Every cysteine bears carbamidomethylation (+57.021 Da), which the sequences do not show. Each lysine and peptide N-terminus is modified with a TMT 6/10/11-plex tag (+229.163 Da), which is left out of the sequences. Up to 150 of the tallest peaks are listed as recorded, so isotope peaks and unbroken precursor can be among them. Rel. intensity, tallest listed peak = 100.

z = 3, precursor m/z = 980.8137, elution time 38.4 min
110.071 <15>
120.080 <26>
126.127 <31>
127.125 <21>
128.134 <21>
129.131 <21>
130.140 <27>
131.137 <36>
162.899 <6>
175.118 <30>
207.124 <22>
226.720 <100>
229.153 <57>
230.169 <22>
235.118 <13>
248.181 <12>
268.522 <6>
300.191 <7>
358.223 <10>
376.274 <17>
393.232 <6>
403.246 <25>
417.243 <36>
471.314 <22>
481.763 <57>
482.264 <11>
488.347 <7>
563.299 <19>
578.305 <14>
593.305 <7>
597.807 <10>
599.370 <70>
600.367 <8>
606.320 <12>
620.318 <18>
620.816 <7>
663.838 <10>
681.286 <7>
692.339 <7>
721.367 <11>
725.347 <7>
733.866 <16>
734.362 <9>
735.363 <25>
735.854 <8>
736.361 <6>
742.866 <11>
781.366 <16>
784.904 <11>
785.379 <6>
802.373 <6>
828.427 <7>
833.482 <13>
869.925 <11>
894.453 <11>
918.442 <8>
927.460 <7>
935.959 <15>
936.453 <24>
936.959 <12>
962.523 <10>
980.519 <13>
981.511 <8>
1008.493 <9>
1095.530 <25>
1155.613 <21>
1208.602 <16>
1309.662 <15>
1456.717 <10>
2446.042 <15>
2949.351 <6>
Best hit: QLQPHEYNSGTFTLSNLGMFGVDR - 99%
Modifications: only the fixed ones
Mass error: -8.4 ppm
Peak assignments: 110.071: imm H, 120.080: imm F, 126.127: tag reporter, 127.125: tag reporter, 128.134: tag reporter, 129.131: tag reporter, 130.140: tag reporter, 131.137: tag reporter, 175.118: y1, 207.124: internal PH-CO, 230.169: whole tag, 235.118: internal PH, 358.223: b1, 417.243: b5++, 471.314: b2, 481.763: b6++, 482.264: b6++ M+1, 563.299: b7++, 593.305: y5, 599.370: b3, 600.367: b3 M+1, 620.318: b8++, 620.816: b8++ M+1, 663.838: b9++, 692.339: b10++, 733.866: b11-H2O++, 734.362: b11-H2O++ M+1, 742.866: b11++, 781.366: y7, 833.482: b5, 894.453: y8, 962.523: b6, 1008.493: y9, 1095.530: y10, 1208.602: y11, 1309.662: y12, 1456.717: y13

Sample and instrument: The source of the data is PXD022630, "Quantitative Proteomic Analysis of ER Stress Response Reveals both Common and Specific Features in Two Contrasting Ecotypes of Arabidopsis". Material from Arabidopsis thaliana was analysed. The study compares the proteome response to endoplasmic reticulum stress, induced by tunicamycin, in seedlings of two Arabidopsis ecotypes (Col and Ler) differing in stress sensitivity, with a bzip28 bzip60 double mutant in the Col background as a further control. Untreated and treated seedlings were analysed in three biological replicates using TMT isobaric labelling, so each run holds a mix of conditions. Sample conditions: material: whole seedlings. The proteins had been digested by trypsin. The measurements used Q Exactive as the mass spectrometer and HCD for fragmentation.